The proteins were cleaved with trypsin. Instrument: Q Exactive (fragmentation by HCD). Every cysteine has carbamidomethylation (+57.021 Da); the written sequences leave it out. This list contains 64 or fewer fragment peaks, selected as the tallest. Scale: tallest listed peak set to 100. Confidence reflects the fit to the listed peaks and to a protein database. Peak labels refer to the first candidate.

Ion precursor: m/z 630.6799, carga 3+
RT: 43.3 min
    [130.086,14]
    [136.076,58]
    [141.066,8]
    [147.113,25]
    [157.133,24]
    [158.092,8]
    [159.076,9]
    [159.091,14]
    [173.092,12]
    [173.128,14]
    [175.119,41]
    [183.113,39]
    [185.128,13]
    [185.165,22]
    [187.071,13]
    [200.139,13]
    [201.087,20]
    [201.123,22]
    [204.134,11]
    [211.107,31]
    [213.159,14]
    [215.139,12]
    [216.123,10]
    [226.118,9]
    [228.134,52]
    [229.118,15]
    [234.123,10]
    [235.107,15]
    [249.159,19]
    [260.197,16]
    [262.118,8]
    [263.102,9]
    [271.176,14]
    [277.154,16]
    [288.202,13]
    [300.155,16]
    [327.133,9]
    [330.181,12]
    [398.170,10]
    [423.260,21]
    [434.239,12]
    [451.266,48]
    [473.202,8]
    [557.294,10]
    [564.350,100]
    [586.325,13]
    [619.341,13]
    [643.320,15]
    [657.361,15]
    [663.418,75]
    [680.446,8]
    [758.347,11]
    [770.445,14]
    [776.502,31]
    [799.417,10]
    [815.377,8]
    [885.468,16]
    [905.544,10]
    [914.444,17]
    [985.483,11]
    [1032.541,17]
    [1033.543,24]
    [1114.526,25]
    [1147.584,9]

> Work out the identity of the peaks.
y4	564.35
y5	663.42
imm(Y)	136.08
y3	451.27
y1	175.12
y6	776.50
b10	1114.53
int. DI-CO	201.12
int. LV-CO	185.17
int. AE	201.09
int. IY-CO	249.16
b8	914.44
b3	300.16
int. IY	277.15
int. DI	229.12
y2-NH3	271.18
int. LV	213.16
y2	288.20
b2	187.07
y3-NH3	434.24
int. AE-CO	173.09
b9	985.48
y7	905.54
b7	799.42
b5	557.29
a2	159.08
y1-NH3	158.09

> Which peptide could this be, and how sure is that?
ADIKELEDAELVIYLR (prob. 99%)

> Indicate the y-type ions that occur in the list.
y1, y2, y3, y4, y5, y6 and y7.